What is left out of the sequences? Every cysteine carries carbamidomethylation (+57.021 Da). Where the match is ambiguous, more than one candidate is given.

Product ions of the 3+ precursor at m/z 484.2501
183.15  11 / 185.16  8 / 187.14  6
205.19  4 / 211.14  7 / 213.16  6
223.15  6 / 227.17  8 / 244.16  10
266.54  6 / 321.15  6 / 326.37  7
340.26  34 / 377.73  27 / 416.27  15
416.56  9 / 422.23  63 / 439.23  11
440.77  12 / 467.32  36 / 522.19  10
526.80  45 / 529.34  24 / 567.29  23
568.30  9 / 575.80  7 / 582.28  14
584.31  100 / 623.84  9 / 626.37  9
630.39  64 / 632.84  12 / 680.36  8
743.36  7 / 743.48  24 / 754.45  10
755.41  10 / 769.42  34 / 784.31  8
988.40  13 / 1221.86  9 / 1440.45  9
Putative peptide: EGPN[Deamidated]GDHITLQLR
Assignment confidence: very high, 99%
Other contenders: none close
Modified residues: deamidation on N4
Molecular formula: C61H99N19O22
Calculated monoisotopic mass: 1449.7212 Da
Precursor error: +5.0 ppm
Explained intensity: 53%
Bond coverage: 9 of 12
Source protein: Contactin-associated protein-like 4 (CNTNAP4, Q9C0A0)
Position in protein: 225-237
Protein's organism: Homo sapiens
Order taken from the database: E1-G2, G5-D6, L12-R13
Labelled peaks: 584.31: y10(2+) | 630.39: y5 | 422.23: y11(3+) | 526.80: y9(2+) | 529.34: y4 | 743.48: y6 | 416.27: y3 | 582.28: b11(2+) | 440.77: y7(2+) | 632.84: y11(2+) | 522.19: internal-PN[Deamidated]GDH | 623.84: y11-H2O(2+) | 575.80: y10-NH3(2+)

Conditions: Sample source (organism): Homo sapiens. Proteins were digested with trypsin. The fragments were produced by HCD.